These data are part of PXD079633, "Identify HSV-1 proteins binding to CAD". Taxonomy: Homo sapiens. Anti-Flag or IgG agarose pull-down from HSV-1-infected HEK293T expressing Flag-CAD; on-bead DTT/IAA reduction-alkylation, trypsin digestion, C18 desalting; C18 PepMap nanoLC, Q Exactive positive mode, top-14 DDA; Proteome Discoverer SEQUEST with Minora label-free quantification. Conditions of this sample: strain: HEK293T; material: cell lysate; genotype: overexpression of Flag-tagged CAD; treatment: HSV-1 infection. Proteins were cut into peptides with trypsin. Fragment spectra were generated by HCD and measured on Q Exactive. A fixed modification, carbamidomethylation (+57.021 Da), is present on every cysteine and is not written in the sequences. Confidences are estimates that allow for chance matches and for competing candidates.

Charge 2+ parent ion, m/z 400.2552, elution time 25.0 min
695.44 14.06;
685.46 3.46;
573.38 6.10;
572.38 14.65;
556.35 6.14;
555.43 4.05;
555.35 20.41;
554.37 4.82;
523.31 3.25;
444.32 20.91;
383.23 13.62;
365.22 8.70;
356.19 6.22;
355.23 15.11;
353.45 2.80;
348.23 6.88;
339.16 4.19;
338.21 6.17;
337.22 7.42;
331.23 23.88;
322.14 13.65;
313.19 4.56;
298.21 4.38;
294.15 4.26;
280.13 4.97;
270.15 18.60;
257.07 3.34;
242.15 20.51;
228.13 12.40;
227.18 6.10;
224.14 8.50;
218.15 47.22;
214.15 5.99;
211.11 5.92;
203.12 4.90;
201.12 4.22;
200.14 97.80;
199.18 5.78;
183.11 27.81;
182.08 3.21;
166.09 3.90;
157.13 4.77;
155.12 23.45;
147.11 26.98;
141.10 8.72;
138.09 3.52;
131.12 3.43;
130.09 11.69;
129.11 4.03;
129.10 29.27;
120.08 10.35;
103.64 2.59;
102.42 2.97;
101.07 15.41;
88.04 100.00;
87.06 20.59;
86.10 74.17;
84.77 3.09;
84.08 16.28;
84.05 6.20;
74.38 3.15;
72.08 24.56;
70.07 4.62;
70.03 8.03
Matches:
  NLQLIAK, 99%
Chemical formula: C36H66N10O10
Monoisotopic mass: 798.4963 Da
Precursor error: -0.6 ppm
Backbone bonds with an ion: 6 of 6
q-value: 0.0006
Protein: Multifunctional protein CAD (CAD, P27708)
Location: 1200-1206
Observed mass: 798.496 Da
Residues the ladder does not order: none
Fragment ions: Q-NH3 immonium 84.05, K-NH3 immonium 84.08, L/I immonium 86.10, a1 87.06, Q immonium 101.07, y1-H2O 129.10, y1-NH3 130.09, y1 147.11, internal LI-CO 199.18, a2 200.14, y2-NH3 201.12, b2-NH3 211.11, internal LQ-CO 214.15, y2 218.15, internal LI 227.18, b2 228.13, internal LQ 242.15, internal LIA 298.21, y3 331.23, b3-NH3 339.16, internal LQL 355.23, b3 356.19, y4 444.32, y5-NH3 555.35, y5 572.38, y6 685.46